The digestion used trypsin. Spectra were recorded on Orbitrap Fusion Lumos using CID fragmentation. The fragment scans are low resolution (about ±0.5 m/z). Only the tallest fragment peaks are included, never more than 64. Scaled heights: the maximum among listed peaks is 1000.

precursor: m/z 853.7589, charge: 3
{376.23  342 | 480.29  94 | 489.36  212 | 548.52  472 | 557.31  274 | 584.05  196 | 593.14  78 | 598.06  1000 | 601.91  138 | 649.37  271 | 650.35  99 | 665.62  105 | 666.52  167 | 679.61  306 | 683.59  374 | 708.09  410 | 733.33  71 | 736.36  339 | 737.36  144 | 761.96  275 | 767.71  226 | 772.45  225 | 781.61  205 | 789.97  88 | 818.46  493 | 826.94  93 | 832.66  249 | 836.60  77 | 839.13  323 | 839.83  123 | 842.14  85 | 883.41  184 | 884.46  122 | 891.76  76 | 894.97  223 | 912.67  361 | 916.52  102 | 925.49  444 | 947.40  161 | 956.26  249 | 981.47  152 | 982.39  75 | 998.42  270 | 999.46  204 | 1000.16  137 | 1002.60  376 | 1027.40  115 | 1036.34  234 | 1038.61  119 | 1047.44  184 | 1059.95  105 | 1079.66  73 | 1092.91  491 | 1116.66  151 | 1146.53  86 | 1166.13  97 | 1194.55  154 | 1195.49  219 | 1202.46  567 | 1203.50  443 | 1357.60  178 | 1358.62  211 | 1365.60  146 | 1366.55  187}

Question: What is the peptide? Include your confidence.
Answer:
* (+229.16)-IHWWENVYGFDM(+15.99)SC(+57.02)IK(+229.16), 0.99

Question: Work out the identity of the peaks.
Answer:
y1 376.23
b2 480.29
y2 489.36
b6^2 548.52
b7^2 598.06
y8^2 601.91
y3 649.37
y3 13C 650.35
b8^2 679.61
y9^2 683.59
b9^2 708.09
y10^2 733.33
y4 736.36
y4 13C 737.36
b10-H2O^2 772.45
b10^2 781.61
y11^2 789.97
b11^2 839.13
y5 883.41
y5 13C 884.46
b12^2 912.67
b5 981.47
b5 13C 982.39
y6 998.42
y6 13C 999.46
b15^2 1092.91
b7 1194.55
y8 1202.46
y8 13C 1203.50
b8 1357.60
y9 1365.60

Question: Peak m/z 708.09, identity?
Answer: The peak at m/z 708.09 is the ion b9^2, which here means the first 9 residues (IHWWENVYG), charge 2+.

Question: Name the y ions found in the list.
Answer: y1, y2, y3, y4, y5, y6, y8, y9, y10 and y11.

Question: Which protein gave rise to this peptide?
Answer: Protein arginine N-methyltransferase 1 (PRMT1, Q99873), residues 213 to 228.